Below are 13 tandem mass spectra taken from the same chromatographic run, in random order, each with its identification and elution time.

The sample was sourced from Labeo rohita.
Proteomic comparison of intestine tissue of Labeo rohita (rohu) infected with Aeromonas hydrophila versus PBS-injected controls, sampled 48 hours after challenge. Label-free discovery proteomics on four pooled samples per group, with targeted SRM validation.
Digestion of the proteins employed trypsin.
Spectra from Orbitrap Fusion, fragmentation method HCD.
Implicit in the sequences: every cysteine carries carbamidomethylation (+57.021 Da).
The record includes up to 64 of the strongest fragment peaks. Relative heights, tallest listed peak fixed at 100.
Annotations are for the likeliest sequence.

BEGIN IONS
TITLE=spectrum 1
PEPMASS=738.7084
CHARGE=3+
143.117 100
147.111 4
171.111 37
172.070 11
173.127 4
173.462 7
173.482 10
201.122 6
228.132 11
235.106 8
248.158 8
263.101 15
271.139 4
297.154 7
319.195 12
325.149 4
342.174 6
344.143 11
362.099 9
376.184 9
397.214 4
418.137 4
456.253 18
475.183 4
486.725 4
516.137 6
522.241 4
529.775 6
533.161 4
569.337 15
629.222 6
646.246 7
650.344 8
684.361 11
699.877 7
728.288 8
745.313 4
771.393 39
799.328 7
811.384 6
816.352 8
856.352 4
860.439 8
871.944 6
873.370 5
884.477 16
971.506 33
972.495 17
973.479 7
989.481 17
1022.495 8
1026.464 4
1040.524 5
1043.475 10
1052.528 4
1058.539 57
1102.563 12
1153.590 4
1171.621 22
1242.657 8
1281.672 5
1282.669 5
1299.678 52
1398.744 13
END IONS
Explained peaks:
143.117	a2
147.111	y1
171.111	b2
172.070	int GN
173.127	int LS-CO
201.122	int LS
228.132	b3
248.158	y2
271.139	int VGN
319.195	y3
325.149	b4-NH3
342.174	b4
344.143	int DDL
362.099	int MDD
418.137	int GNMD
456.253	y4
475.183	int MDDL
529.775	y10++
569.337	y5
650.344	y13++
684.361	y6
699.877	y14++
771.393	y7
799.328	b8-NH3
816.352	b8
884.477	y8
971.506	y9
1022.495	y20++
1040.524	y10-H2O
1043.475	b11
1058.539	y10
1171.621	y11
1242.657	y12
1281.672	y13-H2O
1282.669	y13-H2O iso1
1299.678	y13
1398.744	y14
Possible identities:
  AVGNMDDLVGALSSLSDLHATK	0.99
Further peaks fit a co-eluting peptide: DFLLEDTVEQLR, 2+, precursor 739.38. Ions: b2 263.101, b3 376.184, y7 860.439, y8 989.481, y9 1102.563
RT (min): 94.0

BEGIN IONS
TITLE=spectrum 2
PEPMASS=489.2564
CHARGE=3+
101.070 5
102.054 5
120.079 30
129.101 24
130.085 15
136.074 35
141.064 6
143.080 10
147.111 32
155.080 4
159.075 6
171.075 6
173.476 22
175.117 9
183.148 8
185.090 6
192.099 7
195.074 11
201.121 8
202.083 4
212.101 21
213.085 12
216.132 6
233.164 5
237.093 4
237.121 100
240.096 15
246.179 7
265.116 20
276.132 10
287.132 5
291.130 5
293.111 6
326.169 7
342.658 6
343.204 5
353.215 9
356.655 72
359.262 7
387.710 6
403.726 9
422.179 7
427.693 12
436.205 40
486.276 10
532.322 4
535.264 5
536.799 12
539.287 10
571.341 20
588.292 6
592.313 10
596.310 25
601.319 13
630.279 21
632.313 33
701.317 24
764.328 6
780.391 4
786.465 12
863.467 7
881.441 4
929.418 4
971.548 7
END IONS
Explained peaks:
101.070	Q immonium
102.054	E immonium
129.101	y1-H2O
130.085	y1-NH3
136.074	Y immonium
147.111	y1
237.121	a2
246.179	y2
265.116	b2
287.132	int TGQ
326.169	int PDL
359.262	y3
486.276	y9++
536.799	y10++
571.341	y5
592.313	y11-H2O++
601.319	y11++
786.465	y7
971.548	y9
Possible identities:
  TYETGQSKPDLVK	0.99
RT (min): 31.7

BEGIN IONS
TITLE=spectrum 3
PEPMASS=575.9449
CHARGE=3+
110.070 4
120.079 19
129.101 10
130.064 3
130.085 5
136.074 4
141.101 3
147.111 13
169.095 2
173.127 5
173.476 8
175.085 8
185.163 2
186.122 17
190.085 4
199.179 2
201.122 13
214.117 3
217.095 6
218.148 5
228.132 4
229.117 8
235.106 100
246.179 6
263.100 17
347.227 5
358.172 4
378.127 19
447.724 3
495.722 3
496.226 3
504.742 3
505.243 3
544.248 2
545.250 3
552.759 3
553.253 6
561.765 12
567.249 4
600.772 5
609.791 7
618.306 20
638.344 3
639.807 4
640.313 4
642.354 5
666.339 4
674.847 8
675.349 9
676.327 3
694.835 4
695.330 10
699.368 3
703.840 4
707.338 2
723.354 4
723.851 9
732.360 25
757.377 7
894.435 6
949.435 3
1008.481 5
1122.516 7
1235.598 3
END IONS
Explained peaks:
110.070	H immonium
120.079	F immonium
129.101	y1-H2O
130.085	y1-NH3
147.111	y1
173.127	int TV-CO
201.122	int TV
228.132	int IN
229.117	int DI
235.106	a2
246.179	y2
263.100	b2
347.227	y3
378.127	b3
447.724	y8++
496.226	y9-NH3++
504.742	y9++
505.243	y9++ iso1
552.759	y10-H2O++
553.253	y10-NH3++
561.765	y10++
609.791	y11-NH3++
618.306	y11++
642.354	y6
666.339	y12-NH3++
674.847	y12++
675.349	y12++ iso1
723.354	y13-H2O++
723.851	y13-NH3++
732.360	y13++
757.377	y7
894.435	y8
1008.481	y9
1122.516	y10
1235.598	y11
Possible identities:
  DFDIINNHDGTHTVK	0.99
RT (min): 45.8

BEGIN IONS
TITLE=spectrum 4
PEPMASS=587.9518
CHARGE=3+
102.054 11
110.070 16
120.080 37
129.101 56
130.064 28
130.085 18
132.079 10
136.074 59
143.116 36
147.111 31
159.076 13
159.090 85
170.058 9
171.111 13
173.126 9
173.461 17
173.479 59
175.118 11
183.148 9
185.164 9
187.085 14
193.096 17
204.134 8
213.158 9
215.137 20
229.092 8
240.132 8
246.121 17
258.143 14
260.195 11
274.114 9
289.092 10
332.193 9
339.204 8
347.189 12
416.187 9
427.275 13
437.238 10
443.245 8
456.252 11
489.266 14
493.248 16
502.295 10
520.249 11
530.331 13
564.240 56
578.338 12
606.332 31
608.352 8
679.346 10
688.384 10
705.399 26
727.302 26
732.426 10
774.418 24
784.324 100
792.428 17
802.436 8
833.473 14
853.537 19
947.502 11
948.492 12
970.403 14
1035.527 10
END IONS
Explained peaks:
102.054	E immonium
110.070	H immonium
129.101	y1-H2O
130.085	y1-NH3
136.074	Y immonium
143.116	int GI-CO
147.111	y1
159.090	W immonium
171.111	int GI
185.164	int IV-CO
213.158	int IV
246.121	int SW-CO
258.143	y2-H2O
274.114	int SW
289.092	int GCA
347.189	y3
493.248	b5
564.240	y5
578.338	a6
606.332	b6
705.399	b7
727.302	y6
774.418	b8-H2O
784.324	y7
792.428	b8
970.403	y8
1035.527	b10
Possible identities:
  GQLHGIVSWGYGCAEK	0.99
RT (min): 59.3

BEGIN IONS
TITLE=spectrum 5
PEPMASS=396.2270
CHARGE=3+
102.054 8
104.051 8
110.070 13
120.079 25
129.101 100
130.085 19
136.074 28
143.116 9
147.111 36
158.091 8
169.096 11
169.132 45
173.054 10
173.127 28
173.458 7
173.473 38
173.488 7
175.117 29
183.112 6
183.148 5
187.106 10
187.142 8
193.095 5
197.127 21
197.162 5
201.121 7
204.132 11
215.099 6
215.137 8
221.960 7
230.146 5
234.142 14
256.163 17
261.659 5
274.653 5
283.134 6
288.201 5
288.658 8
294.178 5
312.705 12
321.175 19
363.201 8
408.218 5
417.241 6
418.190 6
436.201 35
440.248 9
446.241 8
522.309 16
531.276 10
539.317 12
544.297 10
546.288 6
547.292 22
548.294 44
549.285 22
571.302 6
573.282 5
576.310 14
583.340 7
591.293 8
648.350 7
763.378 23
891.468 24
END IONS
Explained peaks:
129.101	y1-H2O
130.085	y1-NH3
147.111	y1
169.132	a2
197.127	b2
204.132	b4-NH3++
234.142	y2
321.175	y3
363.201	y10+++
418.190	y4-H2O
436.201	y4
440.248	int PVKD
446.241	y8++
531.276	y5-H2O
539.317	b5
544.297	y10++
549.285	y5
648.350	y6
763.378	y7
891.468	y8
Possible identities:
  VPVKDVIDSSK	0.99
RT (min): 35.5

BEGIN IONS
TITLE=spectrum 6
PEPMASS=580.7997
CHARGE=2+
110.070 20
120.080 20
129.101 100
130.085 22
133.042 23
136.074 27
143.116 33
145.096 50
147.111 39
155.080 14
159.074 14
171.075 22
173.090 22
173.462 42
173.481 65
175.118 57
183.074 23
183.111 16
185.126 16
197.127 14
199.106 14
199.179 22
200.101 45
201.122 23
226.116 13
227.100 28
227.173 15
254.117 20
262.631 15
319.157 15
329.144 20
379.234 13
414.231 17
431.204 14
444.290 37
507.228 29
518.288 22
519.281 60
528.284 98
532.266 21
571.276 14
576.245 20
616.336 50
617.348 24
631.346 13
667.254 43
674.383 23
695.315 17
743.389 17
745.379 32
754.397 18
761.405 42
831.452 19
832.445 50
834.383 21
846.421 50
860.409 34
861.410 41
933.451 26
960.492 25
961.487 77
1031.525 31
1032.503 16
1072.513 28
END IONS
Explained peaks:
175.118	y1
183.074	b2-NH3
200.101	b2
329.144	b3
518.288	y4
617.348	y5
674.383	y6
743.389	y7-H2O
761.405	y7
832.445	y8
961.487	y9
1072.513	y10-NH3
Possible identities:
  AQEASGVTELR	0.99
RT (min): 35.5

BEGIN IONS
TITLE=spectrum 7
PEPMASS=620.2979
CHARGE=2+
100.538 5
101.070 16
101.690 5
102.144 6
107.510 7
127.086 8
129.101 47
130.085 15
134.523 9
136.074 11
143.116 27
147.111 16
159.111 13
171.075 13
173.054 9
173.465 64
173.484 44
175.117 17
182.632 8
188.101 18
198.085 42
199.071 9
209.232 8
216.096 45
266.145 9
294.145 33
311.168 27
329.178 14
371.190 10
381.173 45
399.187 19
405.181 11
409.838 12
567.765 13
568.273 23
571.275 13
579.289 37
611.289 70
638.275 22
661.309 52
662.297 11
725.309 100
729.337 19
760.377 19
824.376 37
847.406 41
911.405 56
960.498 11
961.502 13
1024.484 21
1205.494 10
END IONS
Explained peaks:
101.070	a1
129.101	y1-H2O
130.085	y1-NH3
147.111	y1
188.101	a2
198.085	b2-H2O
199.071	b2-NH3
216.096	b2
294.145	y2
311.168	b3-H2O
329.178	b3
399.187	b4-NH3
611.289	precursor-H2O++
638.275	y5
661.309	y6-CH4SO
725.309	y6
760.377	y7-CH4SO
824.376	y7
847.406	y8-CH4SO
911.405	y8
1024.484	y9
Possible identities:
  QSISVSSEQM(ox)K	0.99
RT (min): 27.6

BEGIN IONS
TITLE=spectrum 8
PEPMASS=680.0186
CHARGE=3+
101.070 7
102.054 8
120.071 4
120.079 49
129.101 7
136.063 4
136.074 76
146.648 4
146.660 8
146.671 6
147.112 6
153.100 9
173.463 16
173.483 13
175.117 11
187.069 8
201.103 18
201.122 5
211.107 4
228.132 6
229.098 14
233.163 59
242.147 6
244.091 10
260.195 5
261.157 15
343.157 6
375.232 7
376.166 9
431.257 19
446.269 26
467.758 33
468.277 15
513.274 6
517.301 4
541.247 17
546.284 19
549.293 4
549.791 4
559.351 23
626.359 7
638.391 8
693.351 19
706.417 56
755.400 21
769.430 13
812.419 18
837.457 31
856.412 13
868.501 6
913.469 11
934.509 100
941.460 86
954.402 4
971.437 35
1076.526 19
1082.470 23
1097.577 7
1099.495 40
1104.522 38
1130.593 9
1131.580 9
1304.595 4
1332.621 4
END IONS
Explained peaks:
102.054	E immonium
120.079	F immonium
136.074	Y immonium
175.117	y1
187.069	int EG
201.103	int PM-CO
201.122	int TV
228.132	int NL
229.098	int PM
244.091	int EN
375.232	y3
376.166	int PMF
446.269	y4
467.758	y8++
513.274	b4
549.293	y9++
549.791	y9++ iso1
559.351	y5
626.359	b5
706.417	y6
755.400	b6
812.419	b7
837.457	y7
913.469	a8
934.509	y8
941.460	b8
1076.526	a9
1097.577	y9
1104.522	b9
1332.621	b11
Possible identities:
  LRENLEGEYPMFLATVR	0.99
Further peaks fit a co-eluting peptide: FLQDYFDGNLK, 2+, precursor 680.33. Ions: y1 147.112, y2 260.195, b2 261.157, y4 431.257, y5 546.284, y6 693.351, y7 856.412, y8 971.437, y9 1099.495
RT (min): 76.9

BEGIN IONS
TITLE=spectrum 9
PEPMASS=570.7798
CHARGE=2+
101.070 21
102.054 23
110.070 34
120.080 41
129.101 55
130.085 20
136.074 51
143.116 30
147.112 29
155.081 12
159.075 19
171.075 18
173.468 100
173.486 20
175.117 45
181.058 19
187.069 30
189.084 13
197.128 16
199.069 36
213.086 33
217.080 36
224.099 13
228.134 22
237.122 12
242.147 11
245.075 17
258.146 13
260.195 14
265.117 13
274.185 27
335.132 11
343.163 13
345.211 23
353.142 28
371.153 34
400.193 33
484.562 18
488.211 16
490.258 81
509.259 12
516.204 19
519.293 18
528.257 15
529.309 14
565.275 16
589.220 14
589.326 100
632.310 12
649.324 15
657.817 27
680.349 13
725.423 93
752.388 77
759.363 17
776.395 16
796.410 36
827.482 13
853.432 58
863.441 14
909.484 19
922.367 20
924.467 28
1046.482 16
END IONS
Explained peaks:
102.054	a1
136.074	Y immonium
175.117	y1
189.084	a2
199.069	b2-H2O
217.080	b2
274.185	y2
371.153	b4-H2O
490.258	y4
589.326	y5
752.388	y6
853.432	y7
924.467	y8
Possible identities:
  ESATYVSEVR	0.99
RT (min): 37.5

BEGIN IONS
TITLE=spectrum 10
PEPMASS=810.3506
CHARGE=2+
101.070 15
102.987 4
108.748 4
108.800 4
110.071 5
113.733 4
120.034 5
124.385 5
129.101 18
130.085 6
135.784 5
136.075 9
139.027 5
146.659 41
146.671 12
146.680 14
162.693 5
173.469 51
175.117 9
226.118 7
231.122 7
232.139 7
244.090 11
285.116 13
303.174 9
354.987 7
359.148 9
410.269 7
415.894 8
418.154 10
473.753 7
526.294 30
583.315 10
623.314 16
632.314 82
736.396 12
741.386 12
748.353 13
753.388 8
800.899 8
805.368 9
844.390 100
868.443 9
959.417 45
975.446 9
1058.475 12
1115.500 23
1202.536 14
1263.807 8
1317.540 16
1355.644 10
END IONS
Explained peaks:
101.070	Q immonium
175.117	y1
232.139	y2
244.090	int QD
285.116	b3-H2O
303.174	y3
418.154	b4
632.314	y6
844.390	y8
959.417	y9
1058.475	y10
1115.500	y11
1202.536	y12
Possible identities:
  SSQDSGVDPDPTMAGR	0.99
RT (min): 41.8

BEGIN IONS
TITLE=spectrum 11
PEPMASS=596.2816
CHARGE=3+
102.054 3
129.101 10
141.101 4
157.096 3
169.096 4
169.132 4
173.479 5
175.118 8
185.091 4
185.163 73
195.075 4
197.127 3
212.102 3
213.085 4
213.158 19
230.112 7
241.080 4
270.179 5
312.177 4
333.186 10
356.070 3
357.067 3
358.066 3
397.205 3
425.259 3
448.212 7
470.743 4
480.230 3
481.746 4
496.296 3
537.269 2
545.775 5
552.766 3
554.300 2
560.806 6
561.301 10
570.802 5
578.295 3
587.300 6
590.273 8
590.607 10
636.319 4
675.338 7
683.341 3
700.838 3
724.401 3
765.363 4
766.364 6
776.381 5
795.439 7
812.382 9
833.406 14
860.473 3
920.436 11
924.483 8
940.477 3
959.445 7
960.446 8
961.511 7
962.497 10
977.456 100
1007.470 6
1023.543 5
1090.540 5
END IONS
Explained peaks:
102.054	E immonium
175.118	y1
230.112	a2
241.080	b2-NH3
312.177	y2
425.259	y3
470.743	y7++
537.269	y4-NH3
554.300	y4
570.802	y9++
590.273	precursor-H2O+++
590.607	precursor-NH3+++
636.319	y10++
683.341	y5
700.838	y11++
765.363	y12++
812.382	y6
940.477	y7
Possible identities:
  QEEEMSLKEEELHR	0.99
Further peaks fit a co-eluting peptide: VIGSGTNLDSAR, 2+, precursor 595.31. Ions: b2 213.158, b3 270.179, y3 333.186, y4 448.212, y6 675.338, y7 776.381, y8 833.406, y9 920.436, y10 977.456, y11 1090.540
RT (min): 37.6

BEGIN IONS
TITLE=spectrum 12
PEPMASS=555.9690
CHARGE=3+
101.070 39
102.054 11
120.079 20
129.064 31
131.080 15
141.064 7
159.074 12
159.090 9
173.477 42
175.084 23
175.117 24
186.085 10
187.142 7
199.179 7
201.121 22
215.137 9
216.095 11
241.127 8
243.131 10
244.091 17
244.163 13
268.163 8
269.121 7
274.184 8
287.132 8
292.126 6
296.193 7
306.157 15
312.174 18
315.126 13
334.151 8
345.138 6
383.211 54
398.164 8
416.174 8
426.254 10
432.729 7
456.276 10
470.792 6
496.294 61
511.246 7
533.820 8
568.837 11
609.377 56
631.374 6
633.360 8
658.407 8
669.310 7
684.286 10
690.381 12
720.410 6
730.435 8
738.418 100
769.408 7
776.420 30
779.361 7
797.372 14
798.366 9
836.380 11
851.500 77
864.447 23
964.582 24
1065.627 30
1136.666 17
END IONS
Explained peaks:
101.070	a2
102.054	E immonium
129.064	b2
131.080	int GT-CO
141.064	int GT-H2O
159.074	int GT
175.117	y1
186.085	b3
187.142	int TI-CO
215.137	int TI
216.095	int TN
243.131	int IE
244.091	int NE
269.121	b4-H2O
287.132	b4
312.174	y2
315.126	int NEA
345.138	int TNE
383.211	y3
416.174	int TNEA
426.254	y7++
496.294	y4
568.837	y10++
609.377	y5
633.360	y11++
684.286	b8-H2O
690.381	y12++
720.410	y6-H2O
738.418	y6
769.408	y14++
797.372	b9-H2O
851.500	y7
964.582	y8
1065.627	y9
1136.666	y10
Possible identities:
  GAGTNEATIIEIIAHR	0.99
RT (min): 74.7

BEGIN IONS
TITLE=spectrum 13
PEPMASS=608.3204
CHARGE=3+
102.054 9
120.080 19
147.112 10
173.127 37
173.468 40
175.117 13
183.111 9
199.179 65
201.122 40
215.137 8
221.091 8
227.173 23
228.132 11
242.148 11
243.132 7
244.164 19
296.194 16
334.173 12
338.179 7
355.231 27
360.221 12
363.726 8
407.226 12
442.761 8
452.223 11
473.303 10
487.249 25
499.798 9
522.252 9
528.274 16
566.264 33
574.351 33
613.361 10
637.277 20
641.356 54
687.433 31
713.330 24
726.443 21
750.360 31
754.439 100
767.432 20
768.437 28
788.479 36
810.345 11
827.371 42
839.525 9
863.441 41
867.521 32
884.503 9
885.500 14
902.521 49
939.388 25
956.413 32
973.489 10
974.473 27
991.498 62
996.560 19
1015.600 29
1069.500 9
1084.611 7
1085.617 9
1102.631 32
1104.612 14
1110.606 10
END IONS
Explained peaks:
102.054	E immonium
120.080	F immonium
175.117	y1
338.179	y2
452.223	y3
528.274	b4
566.264	y4
613.361	a5
641.356	b5
713.330	y5
726.443	a6
754.439	b6
810.345	y6-NH3
827.371	y6
839.525	a7
867.521	b7
939.388	y7-NH3
956.413	y7
996.560	b8
1069.500	y8
1110.606	b9
Possible identities:
  LREELLLENFNNYR	0.99
RT (min): 71.9